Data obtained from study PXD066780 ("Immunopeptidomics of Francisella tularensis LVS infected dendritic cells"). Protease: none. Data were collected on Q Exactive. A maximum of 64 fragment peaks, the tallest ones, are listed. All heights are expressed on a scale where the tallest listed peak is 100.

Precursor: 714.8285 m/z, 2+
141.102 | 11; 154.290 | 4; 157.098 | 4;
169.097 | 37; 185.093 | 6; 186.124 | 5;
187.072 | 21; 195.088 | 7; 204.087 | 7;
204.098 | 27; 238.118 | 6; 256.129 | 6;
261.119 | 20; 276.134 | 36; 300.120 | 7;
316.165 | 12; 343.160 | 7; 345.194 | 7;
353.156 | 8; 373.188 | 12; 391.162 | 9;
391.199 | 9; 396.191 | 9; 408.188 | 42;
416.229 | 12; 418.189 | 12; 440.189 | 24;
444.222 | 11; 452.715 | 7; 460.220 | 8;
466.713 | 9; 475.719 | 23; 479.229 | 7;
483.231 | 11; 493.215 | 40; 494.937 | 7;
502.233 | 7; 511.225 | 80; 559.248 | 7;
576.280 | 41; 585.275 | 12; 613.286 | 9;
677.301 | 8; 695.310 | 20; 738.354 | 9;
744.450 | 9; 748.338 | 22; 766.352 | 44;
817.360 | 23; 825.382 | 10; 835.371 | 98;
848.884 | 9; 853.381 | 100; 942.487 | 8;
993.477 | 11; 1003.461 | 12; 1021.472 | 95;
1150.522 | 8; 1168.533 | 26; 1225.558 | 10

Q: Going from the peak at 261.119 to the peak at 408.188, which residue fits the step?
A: The observed gap, 147.069, agrees with the residue mass of phenylalanine (F), 147.068.

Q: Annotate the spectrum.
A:
141.10  internal AP-CO
157.10  internal PS-CO
169.10  internal AP
185.09  internal PS
187.07  y2-NH3
195.09  internal GH
204.10  y2
238.12  internal SAP-H2O
256.13  internal SAP
261.12  y3
276.13  internal AFG
316.17  internal PAF
343.16  internal SAPS
353.16  b4
373.19  internal PAFG
391.16  y4-NH3
408.19  y4
418.19  b10-H2O++
440.19  b5
444.22  internal PAFGA
466.71  b11-H2O++
475.72  b11++
479.23  y5
483.23  a6
493.22  b6-H2O
502.23  b12-H2O++
511.23  b6
559.25  y6-NH3
576.28  y6
613.29  b14++
677.30  b8-H2O
695.31  b8
738.35  a9
748.34  b9-H2O
766.35  b9
825.38  a10
835.37  b10-H2O
853.38  b10
993.48  a12
1003.46  b12-H2O
1021.47  b12
1150.52  b13-H2O
1168.53  b13
1225.56  b14

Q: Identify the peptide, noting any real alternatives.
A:
1) GTGHSAPSASPAFGAN, 0.99

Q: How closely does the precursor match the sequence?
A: The expected m/z is 714.8288, making the error -0.4 ppm.

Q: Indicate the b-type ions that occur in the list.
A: b4, b5, b6, b8, b9, b10, b11, b12, b13 and b14.